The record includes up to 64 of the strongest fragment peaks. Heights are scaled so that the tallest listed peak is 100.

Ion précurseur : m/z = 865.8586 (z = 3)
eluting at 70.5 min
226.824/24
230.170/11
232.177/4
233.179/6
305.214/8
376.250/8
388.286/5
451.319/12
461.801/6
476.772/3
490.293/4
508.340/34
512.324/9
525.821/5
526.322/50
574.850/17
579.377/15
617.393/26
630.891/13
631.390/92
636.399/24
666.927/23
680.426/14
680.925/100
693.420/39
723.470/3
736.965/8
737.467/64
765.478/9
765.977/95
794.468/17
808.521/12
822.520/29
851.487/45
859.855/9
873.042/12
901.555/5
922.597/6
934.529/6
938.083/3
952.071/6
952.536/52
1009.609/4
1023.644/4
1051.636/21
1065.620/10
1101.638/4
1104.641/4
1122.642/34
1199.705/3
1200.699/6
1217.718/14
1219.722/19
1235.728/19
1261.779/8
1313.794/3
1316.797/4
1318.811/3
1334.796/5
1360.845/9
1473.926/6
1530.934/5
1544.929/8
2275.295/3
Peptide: (+304.21)-ANK(+304.21)EPLVLGITGTGGAGK(+304.21) - 0.99
Chemical formula: C97[13C]21H202N24[15N]6O33
Matched intensity: 80%
Cleavages seen: 17 of 17
Species: Bdellovibrio bacteriovorus
Order taken from the database: none
Explained peaks:
226.824/24 ?
230.170/11 ?
232.177/4 ?
233.179/6 ?
305.214/8 intact tag
376.250/8 b1
388.286/5 ?
451.319/12 y1
461.801/6 b3²⁺
476.772/3 y8²⁺
490.293/4 b2
508.340/34 y2
512.324/9 ?
525.821/5 ?
526.322/50 b4²⁺
574.850/17 b5²⁺
579.377/15 y3
617.393/26 ?
630.891/13 ?
631.390/92 b6²⁺
636.399/24 y4
666.927/23 ?
680.426/14 ?
680.925/100 b7²⁺
693.420/39 y5
723.470/3 ?
736.965/8 ?
737.467/64 b8²⁺
765.478/9 ?
765.977/95 b9²⁺
794.468/17 y6
808.521/12 ?
822.520/29 b10²⁺
851.487/45 y7
859.855/9 prec-H2O³⁺
873.042/12 b11²⁺
901.555/5 b12²⁺
922.597/6 b3
934.529/6 y8-H2O
938.083/3 ?
952.071/6 b13²⁺
952.536/52 y8
1009.609/4 ?
1023.644/4 a4
1051.636/21 b4
1065.620/10 y9
1101.638/4 ?
1104.641/4 y10-H2O
1122.642/34 y10
1199.705/3 ?
1200.699/6 ?
1217.718/14 y11-H2O
1219.722/19 ?
1235.728/19 y11
1261.779/8 b6
1313.794/3 ?
1316.797/4 ?
1318.811/3 ?
1334.796/5 y12
1360.845/9 b7
1473.926/6 b8
1530.934/5 b9
1544.929/8 y14
2275.295/3 ?

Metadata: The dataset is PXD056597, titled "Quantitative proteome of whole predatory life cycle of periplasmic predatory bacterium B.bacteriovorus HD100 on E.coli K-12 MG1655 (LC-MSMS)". Sample from Bdellovibrio bacteriovorus HD100. Sample conditions: strain: HD100 and K-12 MG1655; material: cell pellet; genotype: wild type; medium: Ca/HEPES buffer. Proteolysis: trypsin. The experiment used Orbitrap Fusion Lumos as its mass spectrometer.